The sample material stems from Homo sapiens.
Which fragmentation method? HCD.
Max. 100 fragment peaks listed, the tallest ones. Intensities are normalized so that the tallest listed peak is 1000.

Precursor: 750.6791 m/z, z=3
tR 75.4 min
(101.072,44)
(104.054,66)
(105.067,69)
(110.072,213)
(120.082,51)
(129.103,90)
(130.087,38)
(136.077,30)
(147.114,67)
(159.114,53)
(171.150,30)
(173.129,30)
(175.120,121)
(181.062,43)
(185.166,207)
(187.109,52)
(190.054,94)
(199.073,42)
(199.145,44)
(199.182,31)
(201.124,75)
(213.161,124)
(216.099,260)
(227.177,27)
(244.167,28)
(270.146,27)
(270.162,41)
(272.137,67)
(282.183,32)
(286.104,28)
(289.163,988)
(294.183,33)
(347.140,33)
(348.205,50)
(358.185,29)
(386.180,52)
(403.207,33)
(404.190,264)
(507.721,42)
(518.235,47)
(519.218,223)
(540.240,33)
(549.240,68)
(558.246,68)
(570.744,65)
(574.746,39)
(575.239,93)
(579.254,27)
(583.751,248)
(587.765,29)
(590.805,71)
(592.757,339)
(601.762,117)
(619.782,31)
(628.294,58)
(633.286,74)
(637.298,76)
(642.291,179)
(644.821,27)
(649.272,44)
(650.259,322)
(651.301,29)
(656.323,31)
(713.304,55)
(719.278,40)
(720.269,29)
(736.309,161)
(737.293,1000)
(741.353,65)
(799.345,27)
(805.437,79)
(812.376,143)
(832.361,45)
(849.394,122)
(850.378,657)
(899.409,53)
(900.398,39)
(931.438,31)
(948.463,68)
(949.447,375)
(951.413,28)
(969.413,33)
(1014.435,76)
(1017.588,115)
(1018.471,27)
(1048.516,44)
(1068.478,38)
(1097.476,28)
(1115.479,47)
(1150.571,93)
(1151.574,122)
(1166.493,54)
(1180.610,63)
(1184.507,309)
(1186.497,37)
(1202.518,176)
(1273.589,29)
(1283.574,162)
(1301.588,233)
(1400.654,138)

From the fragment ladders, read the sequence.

Precursor m/z 750.6791 at 3+ works out to 2249.015 Da neutral mass.

Beginning at water plus a proton (19.018), read the y ions from the C-terminus:
y1 175.120: +156.102 = R
y2 289.163: +114.043 = N
y3 404.190: +115.027 = a gap consistent with D
y4 519.218: +115.028 = D
y5 650.259: +131.041 = M
y6 737.293: +87.034 = S
y7 850.378: +113.085 = L/I
y8 949.447: +99.069 = V
y9 1048.516: +99.069 = V
Between the last y ion and the whole peptide (MH+): 1201.51 = a gap of unknown composition

The b series goes from the N-terminus, and its starting value is a proton (1.007):
b2 216.099: +215.092 = maybe N + T, or Q + S; order not shown
b3 347.140: +131.041 = M
b? 713.304: +366.164 = a gap of unknown composition
b? 812.376: +99.072 = V
b? 899.409: +87.033 = S
b? 1014.435: +115.026 = D
b? 1115.479: +101.044 = T
b? 1202.518: +87.039 = S
b? 1301.588: +99.070 = V
b? 1400.654: +99.066 = V

Sequence with mass gaps: [gap 215.092]M[gap 366.164]VSDTSVVLSMD[gap 115.027]NR. L = Leu or Ile.

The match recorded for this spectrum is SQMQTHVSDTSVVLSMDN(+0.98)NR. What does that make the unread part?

215.092: SQ, 215.091 by calculation
366.164: QTH, 366.165 by calculation
115.027: N(+0.98), 115.027 by calculation
The whole peptide comes to 2249.005 Da, against 2249.015 measured.

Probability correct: 0.99
Peak labels:
mz,ion
101.072,immonium Q
104.054,immonium M
110.072,immonium H
159.114,int VS-CO
171.150,int VV-CO
173.129,int LS-CO
175.120,y1
185.166,int VL-CO
187.109,int VS
199.073,b2-NH3
199.145,int VV
201.124,int LS
213.161,int VL
216.099,b2
272.137,y2-NH3
289.163,y2
347.140,b3
386.180,y3-H2O
404.190,y3
507.721,b9^2
519.218,y4
549.240,b10-H2O^2
558.246,b10^2
592.757,b11-H2O^2
601.762,b11^2
642.291,b12-H2O^2
650.259,y5
651.301,b12^2
713.304,b6
719.278,y6-H2O
720.269,y6-NH3
737.293,y6
812.376,b7
832.361,y7-H2O
850.378,y7
899.409,b8
931.438,y8-H2O
949.447,y8
1014.435,b9
1048.516,y9
1097.476,b10-H2O
1115.479,b10
1184.507,b11-H2O
1202.518,b11
1273.589,a12
1283.574,b12-H2O
1301.588,b12
1400.654,b13